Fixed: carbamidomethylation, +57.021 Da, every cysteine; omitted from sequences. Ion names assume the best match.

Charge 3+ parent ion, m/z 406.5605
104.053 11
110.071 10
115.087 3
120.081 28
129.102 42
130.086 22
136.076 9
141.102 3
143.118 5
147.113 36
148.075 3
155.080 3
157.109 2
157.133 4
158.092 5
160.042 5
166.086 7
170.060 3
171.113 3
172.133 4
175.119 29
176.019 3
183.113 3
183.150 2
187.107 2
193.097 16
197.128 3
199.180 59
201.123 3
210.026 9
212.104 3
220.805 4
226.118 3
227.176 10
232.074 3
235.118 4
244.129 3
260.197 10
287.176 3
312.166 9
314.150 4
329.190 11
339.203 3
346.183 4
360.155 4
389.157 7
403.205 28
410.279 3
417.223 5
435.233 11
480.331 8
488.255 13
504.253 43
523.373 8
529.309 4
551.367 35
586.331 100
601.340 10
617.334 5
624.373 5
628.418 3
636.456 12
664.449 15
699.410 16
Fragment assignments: 175.119 (y1); 346.183 (y3); 403.205 (y4); 504.253 (y5); 617.334 (y6); 488.255 (b4); 601.340 (b5); 157.109 (y1-H2O); 158.092 (y1-NH3); 104.053 (imm M)
Shortlist:
1. MDKLIITGGNR (confident)
Calculated monoisotopic mass: 1216.6598 Da
Intensity explained: 20%
Bonds covered: 6 of 10

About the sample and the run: Protease used: trypsin. These spectra were measured on Orbitrap Fusion. Note that fragments of known charge are reported as if singly charged.